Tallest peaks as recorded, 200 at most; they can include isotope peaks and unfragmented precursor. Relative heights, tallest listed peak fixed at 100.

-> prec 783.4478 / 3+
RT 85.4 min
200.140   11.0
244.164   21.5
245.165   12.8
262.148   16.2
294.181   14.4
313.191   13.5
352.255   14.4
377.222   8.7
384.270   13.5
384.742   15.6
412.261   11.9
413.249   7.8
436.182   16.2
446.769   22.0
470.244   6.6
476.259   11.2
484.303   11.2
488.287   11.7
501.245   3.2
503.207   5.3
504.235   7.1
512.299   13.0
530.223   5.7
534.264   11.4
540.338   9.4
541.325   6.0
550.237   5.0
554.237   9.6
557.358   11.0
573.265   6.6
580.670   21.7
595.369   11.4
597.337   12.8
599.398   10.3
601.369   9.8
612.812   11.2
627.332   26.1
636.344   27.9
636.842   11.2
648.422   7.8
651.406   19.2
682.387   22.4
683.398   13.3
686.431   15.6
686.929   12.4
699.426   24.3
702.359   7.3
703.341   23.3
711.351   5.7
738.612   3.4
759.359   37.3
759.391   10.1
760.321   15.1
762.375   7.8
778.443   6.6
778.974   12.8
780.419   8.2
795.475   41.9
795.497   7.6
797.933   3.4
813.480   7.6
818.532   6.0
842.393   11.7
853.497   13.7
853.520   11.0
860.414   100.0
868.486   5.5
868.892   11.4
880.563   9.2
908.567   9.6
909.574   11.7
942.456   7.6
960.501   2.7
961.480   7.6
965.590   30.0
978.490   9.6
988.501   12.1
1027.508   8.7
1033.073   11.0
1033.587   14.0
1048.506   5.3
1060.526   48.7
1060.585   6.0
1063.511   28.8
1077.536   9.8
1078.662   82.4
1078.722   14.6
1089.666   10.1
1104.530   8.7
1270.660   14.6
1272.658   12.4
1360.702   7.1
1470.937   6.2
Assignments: y2 +PK (244.164), y7 (759.359), y8 +T (860.414), y10 +TV (1060.526), y12 +PL (1270.660), y20^2+ (1033.073), b9 (908.567), b10 +G (965.590), b11 +I (1078.662), y8-H2O (842.393), y9-NH3 (942.456), y12-NH3^2+ (627.332), b15-H2O (1470.937), a9 (880.563)
ID: LGLPPLGIFGIPLTVTGTQDNPK
P(correct): 90%
Formula: C109H178N26O31; Calculated mass: 2347.3151 Da; Explained intensity: 31%; Cleavages seen: 8 of 22; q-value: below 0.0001; Organism: Flavobacterium johnsoniae; Neutral mass: 2347.322 Da; Residues the ladder does not order: L1-L3, P4-F9, P12-L13, T14-V15, G17-N21, P22-K23

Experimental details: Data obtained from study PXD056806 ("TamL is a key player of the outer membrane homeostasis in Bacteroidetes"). This sample is of Flavobacterium johnsoniae origin. The study asks what the TamA-like lipoprotein TamL does in the Bacteroidota Flavobacterium johnsoniae, using an IPTG-controlled TamL depletion strain. Cells were grown with IPTG (TamL expressed) or without it (TamL depleted), and outer membrane fractions and outer membrane vesicles were compared by label-free proteomics, with lipidomics and pull-downs as further analyses. Sample conditions: medium: CYE medium. The digest was prepared with trypsin. Instrument for these spectra: timsTOF Pro.